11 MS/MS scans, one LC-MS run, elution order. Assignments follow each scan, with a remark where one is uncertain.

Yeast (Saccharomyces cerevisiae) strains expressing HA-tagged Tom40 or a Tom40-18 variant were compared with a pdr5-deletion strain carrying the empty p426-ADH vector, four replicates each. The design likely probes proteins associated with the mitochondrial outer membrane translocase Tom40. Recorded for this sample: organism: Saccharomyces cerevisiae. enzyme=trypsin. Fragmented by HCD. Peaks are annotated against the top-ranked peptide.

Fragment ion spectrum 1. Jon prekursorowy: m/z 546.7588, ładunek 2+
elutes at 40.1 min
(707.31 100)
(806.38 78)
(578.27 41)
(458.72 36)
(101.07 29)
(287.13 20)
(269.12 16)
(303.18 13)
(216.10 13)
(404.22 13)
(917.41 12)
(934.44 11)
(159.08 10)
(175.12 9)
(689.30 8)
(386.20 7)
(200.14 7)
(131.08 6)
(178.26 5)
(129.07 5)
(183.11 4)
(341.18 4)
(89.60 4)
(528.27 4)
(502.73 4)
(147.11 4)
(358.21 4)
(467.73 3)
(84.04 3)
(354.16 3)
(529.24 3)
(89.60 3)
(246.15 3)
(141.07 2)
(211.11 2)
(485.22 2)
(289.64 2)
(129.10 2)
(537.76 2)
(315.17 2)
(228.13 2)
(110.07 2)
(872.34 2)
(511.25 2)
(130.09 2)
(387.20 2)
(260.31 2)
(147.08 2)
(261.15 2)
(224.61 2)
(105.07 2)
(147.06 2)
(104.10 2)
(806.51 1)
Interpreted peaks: y1 +R at 175.12 | y2 +A at 246.15 | y3 +G at 303.18 | y4 +T at 404.22 | y5 +C[+71.0371] at 578.27 | y5^2 at 289.64 | y6 +E at 707.31 | y6^2 at 354.16 | y7 +V at 806.38 | y8 +Q at 934.44 | y8^2 at 467.73 | b2 +AS at 159.08 | b3 +Q at 287.13 | b4 +V at 386.20 | y4-NH3 at 387.20 | y8-NH3 at 917.41 | y8-H2O^2 at 458.72 | y9-NH3^2 at 502.73 | b2-H2O at 141.07 | b3-H2O at 269.12 | a2 at 131.08 | a4 at 358.21 | int GA at 129.07 | int QV-CO at 200.14 | int SQ at 216.10 | int QV at 228.13 | int SQV at 315.17 | E-H2O immonium at 84.04 | Q immonium at 101.07
First choice: ASQVEC[+71.0371]TGAR - 0.90

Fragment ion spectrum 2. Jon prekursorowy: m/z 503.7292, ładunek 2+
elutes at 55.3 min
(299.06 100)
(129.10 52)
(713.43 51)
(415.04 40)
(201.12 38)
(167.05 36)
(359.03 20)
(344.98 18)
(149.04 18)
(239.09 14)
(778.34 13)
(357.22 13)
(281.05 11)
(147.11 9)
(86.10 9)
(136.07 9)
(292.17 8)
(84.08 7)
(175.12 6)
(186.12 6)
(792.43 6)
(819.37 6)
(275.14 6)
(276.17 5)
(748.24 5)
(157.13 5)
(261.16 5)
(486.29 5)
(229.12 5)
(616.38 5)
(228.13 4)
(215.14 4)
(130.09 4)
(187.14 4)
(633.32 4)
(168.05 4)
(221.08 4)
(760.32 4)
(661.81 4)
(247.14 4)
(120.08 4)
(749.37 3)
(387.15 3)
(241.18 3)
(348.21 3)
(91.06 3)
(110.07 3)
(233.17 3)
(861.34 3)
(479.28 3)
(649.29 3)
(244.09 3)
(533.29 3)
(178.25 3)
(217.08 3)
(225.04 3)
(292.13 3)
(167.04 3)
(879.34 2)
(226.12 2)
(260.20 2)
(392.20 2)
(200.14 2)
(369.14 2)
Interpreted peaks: y1 +K at 147.11 | y2 +N at 261.16 | y3 +M at 392.20 | y5 +EQ at 649.29 | y6 +E at 778.34 | b2 +DI at 229.12 | y1-H2O at 129.10 | y1-NH3 at 130.09 | y6-H2O at 760.32 | a2 at 201.12 | K-NH3 immonium at 84.08 | L/I immonium at 86.10
First choice: DIEEQMNK - 0.90

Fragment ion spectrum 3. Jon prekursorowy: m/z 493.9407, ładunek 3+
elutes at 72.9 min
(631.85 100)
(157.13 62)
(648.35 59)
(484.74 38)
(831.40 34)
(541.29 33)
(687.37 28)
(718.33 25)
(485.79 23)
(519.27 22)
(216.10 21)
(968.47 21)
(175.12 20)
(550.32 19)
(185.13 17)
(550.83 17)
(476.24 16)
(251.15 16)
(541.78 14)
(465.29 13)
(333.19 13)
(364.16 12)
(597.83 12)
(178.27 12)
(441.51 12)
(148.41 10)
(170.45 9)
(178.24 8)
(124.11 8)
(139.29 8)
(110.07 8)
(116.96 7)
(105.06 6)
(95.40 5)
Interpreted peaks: y1 +R at 175.12 | y5 at 718.33 | y6 +L at 831.40 | y7 +H at 968.47 | y7^2 at 484.74 | y8^2 +I at 541.29 | y9^2 +L at 597.83 | y10^2 +T at 648.35 | b2 +AI at 185.13 | a2 at 157.13 | int TLIH at 465.29 | H immonium at 110.07
First choice: AITLIHLHQYDR - 0.99

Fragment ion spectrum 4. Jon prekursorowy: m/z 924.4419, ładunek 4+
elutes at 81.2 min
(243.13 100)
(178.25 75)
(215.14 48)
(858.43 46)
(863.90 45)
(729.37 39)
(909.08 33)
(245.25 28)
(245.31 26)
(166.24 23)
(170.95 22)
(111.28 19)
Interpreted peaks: y8 at 858.43 | b2 +LE at 243.13 | b15^2 at 863.90 | a2 at 215.14
First choice: LELGQGQYHSIEHYALHDNIM(ox)EEIEGPKDANK - 0.60

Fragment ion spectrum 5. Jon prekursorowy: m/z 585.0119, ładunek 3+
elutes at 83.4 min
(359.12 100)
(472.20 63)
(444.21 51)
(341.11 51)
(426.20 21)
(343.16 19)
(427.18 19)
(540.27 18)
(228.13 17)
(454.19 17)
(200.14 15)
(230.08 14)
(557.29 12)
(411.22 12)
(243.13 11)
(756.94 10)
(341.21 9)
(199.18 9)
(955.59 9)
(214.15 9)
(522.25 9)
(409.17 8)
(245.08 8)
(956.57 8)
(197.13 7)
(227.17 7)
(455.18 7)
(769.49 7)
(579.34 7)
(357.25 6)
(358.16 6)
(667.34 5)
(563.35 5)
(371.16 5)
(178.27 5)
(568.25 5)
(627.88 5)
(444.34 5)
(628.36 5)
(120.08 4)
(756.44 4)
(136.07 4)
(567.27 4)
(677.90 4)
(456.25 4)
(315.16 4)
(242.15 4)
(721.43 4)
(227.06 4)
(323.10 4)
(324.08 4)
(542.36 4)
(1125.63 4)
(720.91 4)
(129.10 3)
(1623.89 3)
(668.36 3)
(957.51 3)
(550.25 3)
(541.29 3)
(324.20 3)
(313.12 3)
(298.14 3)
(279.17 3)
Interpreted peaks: y3 +PIK at 357.25 | y5 +GK at 542.36 | y7 +NL at 769.49 | y9 +SV at 955.59 | y11^2 +GI at 563.35 | y12^2 +E at 627.88 | y14^2 +SV at 720.91 | y15^2 +A at 756.44 | b2 +QI at 242.15 | y1-H2O at 129.10 | b7-H2O at 667.34 | a2 at 214.15 | p-NH3^3 at 579.34
First choice: QIASVEGISVNLGKPIK - 0.90

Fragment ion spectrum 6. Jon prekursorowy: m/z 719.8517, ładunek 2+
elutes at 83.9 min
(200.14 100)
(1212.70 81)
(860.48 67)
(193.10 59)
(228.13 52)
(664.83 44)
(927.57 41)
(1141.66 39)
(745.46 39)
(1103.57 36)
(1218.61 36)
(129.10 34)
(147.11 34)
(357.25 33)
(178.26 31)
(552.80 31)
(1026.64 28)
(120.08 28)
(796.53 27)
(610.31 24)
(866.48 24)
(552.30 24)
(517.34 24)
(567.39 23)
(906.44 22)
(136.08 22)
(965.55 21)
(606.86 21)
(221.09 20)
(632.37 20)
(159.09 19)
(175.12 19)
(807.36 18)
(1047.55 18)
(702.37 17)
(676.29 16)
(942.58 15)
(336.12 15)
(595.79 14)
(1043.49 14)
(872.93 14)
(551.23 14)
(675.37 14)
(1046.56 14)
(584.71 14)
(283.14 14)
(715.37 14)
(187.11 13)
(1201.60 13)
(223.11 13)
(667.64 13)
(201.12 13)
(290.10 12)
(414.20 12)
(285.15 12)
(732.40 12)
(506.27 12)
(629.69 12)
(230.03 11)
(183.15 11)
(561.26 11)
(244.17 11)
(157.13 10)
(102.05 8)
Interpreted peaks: y1 +K at 147.11 | y4 +TLR at 517.34 | y5 +D at 632.37 | y6 +L at 745.46 | y7 +D at 860.48 | y8 +W at 1046.56 | y9 +G at 1103.57 | y9^2 at 552.30 | y10 +D at 1218.61 | b2 +GY at 221.09 | b3 +D at 336.12 | y1-H2O at 129.10 | a2 at 193.10 | Y immonium at 136.08 | W immonium at 159.09 | y9^2 isotope at 552.80
First choice: GYDGWDLDTLRK - 0.99
Likely also present: NIADVMTKPLPIK (2+), giving b2 at 228.13 | y3 at 357.25 | b4 at 414.20 | y5 at 567.39 | y7 at 796.53 | y8 at 927.57 | y9 at 1026.64 | y10 at 1141.66 | y11 at 1212.70

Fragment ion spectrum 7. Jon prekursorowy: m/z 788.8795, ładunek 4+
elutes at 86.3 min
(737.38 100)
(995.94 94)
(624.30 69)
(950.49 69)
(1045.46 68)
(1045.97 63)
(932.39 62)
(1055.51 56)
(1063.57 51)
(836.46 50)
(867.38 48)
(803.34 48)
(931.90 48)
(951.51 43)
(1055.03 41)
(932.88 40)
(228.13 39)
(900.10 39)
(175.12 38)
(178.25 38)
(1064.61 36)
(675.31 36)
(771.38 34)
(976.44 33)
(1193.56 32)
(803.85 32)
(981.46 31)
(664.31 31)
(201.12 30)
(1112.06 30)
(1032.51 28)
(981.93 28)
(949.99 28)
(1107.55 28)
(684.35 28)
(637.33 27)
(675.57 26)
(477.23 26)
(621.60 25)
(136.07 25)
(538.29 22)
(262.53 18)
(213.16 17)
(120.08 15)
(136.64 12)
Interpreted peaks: y4 at 477.23 | y5 +F at 624.30 | y6 +L at 737.38 | y7 +V at 836.46 | y8 +N at 950.49 | y9 +L at 1063.57 | b7 at 803.34 | b15^2 at 867.38 | b16^2 +E at 931.90 | b16^3 at 621.60 | b17^2 +Q at 995.94 | b18^2 +V at 1045.46 | y11-NH3^2 at 637.33 | int VL at 213.16 | int QV at 228.13 | F immonium at 120.08
First choice: SMQGVYHNHHNSVNQEQVLNVLFENSK - 0.90

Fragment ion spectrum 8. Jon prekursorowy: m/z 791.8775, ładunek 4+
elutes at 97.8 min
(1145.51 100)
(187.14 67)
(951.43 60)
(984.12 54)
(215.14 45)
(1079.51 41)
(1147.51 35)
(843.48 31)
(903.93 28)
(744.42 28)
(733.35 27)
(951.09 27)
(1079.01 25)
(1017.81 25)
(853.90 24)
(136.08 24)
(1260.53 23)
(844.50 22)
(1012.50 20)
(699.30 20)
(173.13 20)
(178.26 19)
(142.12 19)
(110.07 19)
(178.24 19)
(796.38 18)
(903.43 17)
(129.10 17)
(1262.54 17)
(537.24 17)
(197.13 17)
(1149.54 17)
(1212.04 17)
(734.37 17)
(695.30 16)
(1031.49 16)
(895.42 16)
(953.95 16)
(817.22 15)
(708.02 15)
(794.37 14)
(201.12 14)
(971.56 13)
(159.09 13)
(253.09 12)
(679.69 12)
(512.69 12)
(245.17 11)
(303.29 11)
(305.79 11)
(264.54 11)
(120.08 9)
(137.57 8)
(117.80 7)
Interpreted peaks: y4 at 537.24 | y6 +PV at 733.35 | y10 at 1145.51 | y11 +D at 1260.53 | y12^2 +H at 699.30 | y18^2 at 1079.01 | y19^2 +H at 1147.51 | y20^2 +E at 1212.04 | y24^3 at 951.09 | y25^3 +V at 984.12 | y26^3 +T at 1017.81 | b2 +IT at 215.14 | y1-H2O at 129.10 | b2-H2O at 197.13 | a2 at 187.14 | int TV-CO at 173.13 | int TV at 201.12 | int HD at 253.09 | H immonium at 110.07 | Y immonium at 136.08 | W immonium at 159.09 | y24^3 isotope at 951.43 | y18^2 isotope at 1079.51
First choice: ITVDEALEHPYLSIWHDPADEPVC[+71.0371]SEK - 0.90

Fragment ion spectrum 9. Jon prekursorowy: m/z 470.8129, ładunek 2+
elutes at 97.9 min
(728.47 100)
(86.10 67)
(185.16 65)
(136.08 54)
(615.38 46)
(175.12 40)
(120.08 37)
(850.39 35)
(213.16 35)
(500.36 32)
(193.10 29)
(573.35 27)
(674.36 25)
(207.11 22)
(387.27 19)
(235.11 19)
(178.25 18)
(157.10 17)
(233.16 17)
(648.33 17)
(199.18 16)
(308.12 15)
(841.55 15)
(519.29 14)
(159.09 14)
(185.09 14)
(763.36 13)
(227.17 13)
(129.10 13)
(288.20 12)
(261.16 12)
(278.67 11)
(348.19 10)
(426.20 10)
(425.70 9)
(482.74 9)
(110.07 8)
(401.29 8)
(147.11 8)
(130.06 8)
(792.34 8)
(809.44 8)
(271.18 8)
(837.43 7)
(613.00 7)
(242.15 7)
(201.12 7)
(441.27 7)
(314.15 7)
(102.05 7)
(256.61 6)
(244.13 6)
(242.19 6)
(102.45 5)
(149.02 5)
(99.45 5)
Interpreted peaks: y1 +R at 175.12 | y2 +I at 288.20 | y3 +L at 401.29 | y4 +V at 500.36 | y5 +D at 615.38 | y6 +I at 728.47 | y7 +L at 841.55 | b2 +VL at 213.16 | b4 +ID at 441.27 | y2-NH3 at 271.18 | a2 at 185.16 | int LI-CO at 199.18 | int LI at 227.17 | L/I immonium at 86.10
First choice: VLIDVLIR - 0.99

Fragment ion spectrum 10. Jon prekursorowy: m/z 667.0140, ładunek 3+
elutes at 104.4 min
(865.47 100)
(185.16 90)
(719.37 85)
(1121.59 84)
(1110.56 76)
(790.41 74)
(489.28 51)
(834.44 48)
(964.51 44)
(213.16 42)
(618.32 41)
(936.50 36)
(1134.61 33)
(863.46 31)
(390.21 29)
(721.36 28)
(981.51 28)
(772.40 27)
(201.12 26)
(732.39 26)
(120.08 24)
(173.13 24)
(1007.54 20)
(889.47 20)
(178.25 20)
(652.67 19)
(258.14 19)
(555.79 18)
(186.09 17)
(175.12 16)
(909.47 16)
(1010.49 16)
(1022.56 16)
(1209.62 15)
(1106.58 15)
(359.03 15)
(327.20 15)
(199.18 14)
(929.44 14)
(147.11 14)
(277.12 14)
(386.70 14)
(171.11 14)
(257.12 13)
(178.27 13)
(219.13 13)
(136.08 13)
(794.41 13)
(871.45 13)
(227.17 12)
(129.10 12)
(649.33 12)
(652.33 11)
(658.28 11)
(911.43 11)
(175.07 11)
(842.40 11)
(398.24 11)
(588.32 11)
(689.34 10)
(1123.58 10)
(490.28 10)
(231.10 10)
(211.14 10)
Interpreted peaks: y1 +R at 175.12 | y3 +TN at 390.21 | y4 +V at 489.28 | y5 +E at 618.32 | y6 +T at 719.37 | y7 +A at 790.41 | y8 +V at 889.47 | b6 at 721.36 | b7 +L at 834.44 | b8 +F at 981.51 | b9 +E at 1110.56 | b9^2 at 555.79 | b10 +V at 1209.62 | y7-H2O at 772.40 | y7-H2O^2 at 386.70 | y8-H2O at 871.45 | a2 at 201.12 | int VA at 171.11 | int LL-CO at 199.18 | int LL at 227.17 | int TE at 231.10 | int FE at 277.12 | F immonium at 120.08
First choice: DLQNHLLFEVATEVTNR - 0.99

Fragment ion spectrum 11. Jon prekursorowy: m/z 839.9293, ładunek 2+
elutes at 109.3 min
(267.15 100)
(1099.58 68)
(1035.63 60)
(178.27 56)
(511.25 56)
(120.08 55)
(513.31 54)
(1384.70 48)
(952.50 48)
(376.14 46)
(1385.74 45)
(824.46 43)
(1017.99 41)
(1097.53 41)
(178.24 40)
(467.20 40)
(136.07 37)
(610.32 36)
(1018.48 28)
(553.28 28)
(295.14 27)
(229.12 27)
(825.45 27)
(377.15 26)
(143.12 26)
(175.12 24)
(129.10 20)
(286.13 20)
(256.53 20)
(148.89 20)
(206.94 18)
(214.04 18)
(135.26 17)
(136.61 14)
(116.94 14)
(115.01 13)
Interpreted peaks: y4 at 511.25 | y5 +V at 610.32 | y7 +TL at 824.46 | y8 +Q at 952.50 | y9 +F at 1099.58 | y12 +GDI at 1384.70 | b2 +FF at 295.14 | b4 +GD at 467.20 | y1-H2O at 129.10 | a2 at 267.15 | F immonium at 120.08 | Y immonium at 136.07
First choice: FFGDIFQTLVSNYK - 0.99